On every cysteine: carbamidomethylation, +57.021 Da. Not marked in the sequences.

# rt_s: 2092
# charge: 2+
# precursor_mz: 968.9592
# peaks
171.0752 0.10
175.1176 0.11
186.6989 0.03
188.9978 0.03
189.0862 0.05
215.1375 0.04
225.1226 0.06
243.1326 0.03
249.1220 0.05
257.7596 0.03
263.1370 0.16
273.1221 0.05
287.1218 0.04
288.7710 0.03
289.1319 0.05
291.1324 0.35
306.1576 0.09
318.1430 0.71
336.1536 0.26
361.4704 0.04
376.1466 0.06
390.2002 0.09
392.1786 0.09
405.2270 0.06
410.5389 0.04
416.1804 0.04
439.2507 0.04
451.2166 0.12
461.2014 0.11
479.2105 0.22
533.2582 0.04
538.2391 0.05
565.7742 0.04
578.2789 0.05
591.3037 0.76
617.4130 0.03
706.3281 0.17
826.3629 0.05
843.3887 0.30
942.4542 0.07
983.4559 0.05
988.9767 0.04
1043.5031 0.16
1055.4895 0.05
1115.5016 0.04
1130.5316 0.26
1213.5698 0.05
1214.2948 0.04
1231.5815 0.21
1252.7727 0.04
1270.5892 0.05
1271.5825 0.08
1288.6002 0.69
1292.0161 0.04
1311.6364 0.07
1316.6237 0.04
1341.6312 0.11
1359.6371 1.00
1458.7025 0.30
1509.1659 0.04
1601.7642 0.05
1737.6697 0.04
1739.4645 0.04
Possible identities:
1) STFE[Methyl]VAGTSTVHDWVMR: high, 90%
Modifications: methylation on E4 | Formula: C85H129N23O27S | Monoisotopic mass: 1935.9149 Da | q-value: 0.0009 | Protein match: Lipid/polyisoprenoid-binding YceI-like domain-containing protein (Fjoh_1781, A5FJ05) | Protein's organism: Flavobacterium johnsoniae | Order taken from the database: S1-T2, G7-T8
Annotated peaks: 1359.64 -> y12, 591.30 -> y4, 318.14 -> b3-H2O, 1288.60 -> y11, 291.13 -> int FE[Methyl], 1458.70 -> y13, 843.39 -> y6, 1130.53 -> y9, 336.15 -> b3, 479.21 -> b4, 1231.58 -> b12, 263.14 -> int FE[Methyl]-CO, 1043.50 -> y8, 451.22 -> a4, 175.12 -> y1, 461.20 -> b4-H2O, 1341.63 -> y12-H2O, 171.08 -> b2-H2O, 306.16 -> y2, 392.18 -> int TFE[Methyl], 390.20 -> int FE[Methyl]V, 1271.58 -> y11-NH3, 942.45 -> y7, 405.23 -> y3, 225.12 -> int E[Methyl]V-H2O, 538.24 -> int VHDW, 249.12 -> int TF, 189.09 -> b2, 273.12 -> int FE[Methyl]-H2O, 826.36 -> y6-NH3, 1601.76 -> y14, 289.13 -> y2-NH3, 1213.57 -> b12-H2O, 1270.59 -> y11-H2O, 578.28 -> b5, 215.14 -> int E[Methyl]V-CO, 565.77 -> y9(2+), 243.13 -> int E[Methyl]V

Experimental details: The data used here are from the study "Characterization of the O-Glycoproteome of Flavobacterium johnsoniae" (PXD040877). The sample derives from Flavobacterium johnsoniae UW101. The sample: strain: UW101; material: soluble fraction; extract: SDS-PAGE gel bands, trypsin digest. The digestion used trypsin. Mass spectrometer used: Orbitrap Fusion Lumos.